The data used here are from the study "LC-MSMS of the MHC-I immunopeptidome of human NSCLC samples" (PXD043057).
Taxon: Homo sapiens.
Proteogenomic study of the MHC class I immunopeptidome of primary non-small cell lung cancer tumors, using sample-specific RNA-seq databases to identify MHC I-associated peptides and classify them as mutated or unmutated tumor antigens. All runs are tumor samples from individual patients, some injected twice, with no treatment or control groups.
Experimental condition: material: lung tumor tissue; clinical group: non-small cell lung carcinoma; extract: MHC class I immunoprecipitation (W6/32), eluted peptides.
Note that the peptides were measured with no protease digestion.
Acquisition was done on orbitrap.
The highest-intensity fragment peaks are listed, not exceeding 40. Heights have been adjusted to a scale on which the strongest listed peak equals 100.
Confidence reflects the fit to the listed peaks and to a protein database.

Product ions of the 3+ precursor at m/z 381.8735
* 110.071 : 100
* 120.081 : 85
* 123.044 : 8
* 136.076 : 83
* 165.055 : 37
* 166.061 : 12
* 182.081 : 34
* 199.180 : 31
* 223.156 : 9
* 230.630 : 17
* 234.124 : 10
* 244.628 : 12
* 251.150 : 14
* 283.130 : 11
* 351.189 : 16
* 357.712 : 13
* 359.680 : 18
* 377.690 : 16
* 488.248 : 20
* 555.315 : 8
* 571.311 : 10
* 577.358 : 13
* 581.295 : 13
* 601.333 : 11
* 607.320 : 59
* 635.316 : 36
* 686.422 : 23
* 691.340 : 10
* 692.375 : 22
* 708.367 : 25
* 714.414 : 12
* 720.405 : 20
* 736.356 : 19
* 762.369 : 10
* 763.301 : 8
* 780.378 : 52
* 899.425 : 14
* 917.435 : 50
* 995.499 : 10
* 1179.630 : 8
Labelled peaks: 110.071 [immonium H], 120.081 [immonium F], 136.076 [immonium Y], 780.378 [y6], 917.435 [y7], 182.081 [y1], 199.180 [a2], 686.422 [a6], 488.248 [int HGRH], 351.189 [int HGR], 251.150 [int LH], 899.425 [y7-H2O], 577.358 [b5], 357.712 [b6²⁺], 714.414 [b6], 283.130 [y2], 762.369 [y6-H2O], 223.156 [int LH-CO]
Assignment: LLHGRHFTY
P(correct): 99%
Modified residues: none | Chemical formula: C54H78N16O12 | Theoretical neutral mass: 1142.5985 Da | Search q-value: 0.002 | From protein: Suppressor of fused homolog (SUFU, Q9UMX1) | Location: 389-397 | Precursor neutral mass: 1142.599 Da